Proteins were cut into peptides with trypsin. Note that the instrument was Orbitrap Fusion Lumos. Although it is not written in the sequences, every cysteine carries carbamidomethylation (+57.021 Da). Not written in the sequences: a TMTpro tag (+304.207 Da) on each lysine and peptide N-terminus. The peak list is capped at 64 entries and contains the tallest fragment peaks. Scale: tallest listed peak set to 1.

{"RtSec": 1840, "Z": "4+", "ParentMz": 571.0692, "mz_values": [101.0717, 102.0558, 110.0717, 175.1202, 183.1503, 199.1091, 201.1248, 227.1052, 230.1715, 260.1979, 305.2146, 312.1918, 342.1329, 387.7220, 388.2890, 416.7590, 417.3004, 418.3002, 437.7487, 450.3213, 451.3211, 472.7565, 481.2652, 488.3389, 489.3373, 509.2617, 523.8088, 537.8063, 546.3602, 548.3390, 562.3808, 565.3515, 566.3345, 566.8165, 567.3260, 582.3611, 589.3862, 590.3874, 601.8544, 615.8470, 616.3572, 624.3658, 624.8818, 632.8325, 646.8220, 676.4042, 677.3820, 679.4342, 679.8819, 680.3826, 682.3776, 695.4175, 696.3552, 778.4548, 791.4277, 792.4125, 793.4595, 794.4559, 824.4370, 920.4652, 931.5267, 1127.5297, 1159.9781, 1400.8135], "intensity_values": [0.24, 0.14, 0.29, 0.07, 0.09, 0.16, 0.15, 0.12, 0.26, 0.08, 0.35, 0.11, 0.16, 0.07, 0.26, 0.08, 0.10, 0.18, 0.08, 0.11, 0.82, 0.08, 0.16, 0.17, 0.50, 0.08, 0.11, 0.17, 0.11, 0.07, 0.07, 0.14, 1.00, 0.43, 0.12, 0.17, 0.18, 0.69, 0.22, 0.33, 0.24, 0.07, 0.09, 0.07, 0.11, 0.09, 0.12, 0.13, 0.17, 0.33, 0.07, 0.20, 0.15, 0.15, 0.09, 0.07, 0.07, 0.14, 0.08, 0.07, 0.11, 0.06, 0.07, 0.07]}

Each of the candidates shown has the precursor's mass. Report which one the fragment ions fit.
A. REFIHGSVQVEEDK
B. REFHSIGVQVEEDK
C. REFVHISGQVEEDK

Selected: B, REFHSIGVQVEEDK.

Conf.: confident
Matched peaks:
  101.0717 Q immonium
  102.0558 E immonium
  110.0717 H immonium
  305.2146 cleaved tag
  437.7487 b_4^2
  451.3211 y_1
  472.7565 b_5-17^2
  481.2652 b_5^2
  537.8063 b_6^2
  548.3390 y_2-18
  566.8165 precursor-17^4
  615.8470 b_8^2
  677.3820 y_3-18
  679.8819 b_9^2
  824.4370 y_4